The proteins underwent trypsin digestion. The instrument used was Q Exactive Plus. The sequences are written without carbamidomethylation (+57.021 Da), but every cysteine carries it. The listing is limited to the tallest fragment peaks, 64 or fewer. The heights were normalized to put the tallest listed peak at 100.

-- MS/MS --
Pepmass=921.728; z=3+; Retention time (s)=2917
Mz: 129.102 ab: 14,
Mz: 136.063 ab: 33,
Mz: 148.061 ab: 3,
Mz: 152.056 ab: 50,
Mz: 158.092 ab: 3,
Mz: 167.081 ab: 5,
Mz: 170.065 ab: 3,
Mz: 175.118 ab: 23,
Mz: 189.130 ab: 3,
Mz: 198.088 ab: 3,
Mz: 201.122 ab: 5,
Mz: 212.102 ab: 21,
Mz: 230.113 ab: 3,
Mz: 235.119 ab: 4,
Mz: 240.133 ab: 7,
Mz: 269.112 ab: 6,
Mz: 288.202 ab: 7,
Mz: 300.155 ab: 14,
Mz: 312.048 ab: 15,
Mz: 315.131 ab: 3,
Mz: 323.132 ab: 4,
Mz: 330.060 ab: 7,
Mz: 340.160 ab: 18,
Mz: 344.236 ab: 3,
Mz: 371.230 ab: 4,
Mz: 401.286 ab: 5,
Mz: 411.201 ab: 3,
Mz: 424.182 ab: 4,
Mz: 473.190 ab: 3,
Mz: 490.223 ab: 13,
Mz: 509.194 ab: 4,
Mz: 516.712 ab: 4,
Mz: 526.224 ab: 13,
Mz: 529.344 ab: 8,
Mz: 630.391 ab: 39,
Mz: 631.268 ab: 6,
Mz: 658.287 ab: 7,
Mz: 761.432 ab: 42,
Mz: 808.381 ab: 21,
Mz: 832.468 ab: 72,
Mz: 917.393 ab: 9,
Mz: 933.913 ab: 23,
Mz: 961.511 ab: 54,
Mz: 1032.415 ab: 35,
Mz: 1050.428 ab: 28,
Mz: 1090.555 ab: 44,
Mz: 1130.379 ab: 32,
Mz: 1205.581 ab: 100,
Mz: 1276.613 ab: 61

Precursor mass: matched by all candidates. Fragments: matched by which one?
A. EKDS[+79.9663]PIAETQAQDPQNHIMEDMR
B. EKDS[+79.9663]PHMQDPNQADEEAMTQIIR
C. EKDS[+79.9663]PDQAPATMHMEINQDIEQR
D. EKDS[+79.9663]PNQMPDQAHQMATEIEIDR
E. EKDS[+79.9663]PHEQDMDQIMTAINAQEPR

Option B.

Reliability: 0.99
What each peak is:
1205.58	y10
832.47	y7
1276.61	y11
961.51	y8
1090.56	y9
761.43	y6
630.39	y5
1050.43	b9-H3PO4
175.12	y1
808.38	y14++
212.10	internal-PN
340.16	internal-PNQ
526.22	internal-PNQAD
529.34	y4
240.13	b2-H2O
288.20	y2
631.27	b11-H3PO4++
401.29	y3
235.12	internal-PH
315.13	internal-QAD
230.11	internal-TQ
158.09	y1-NH3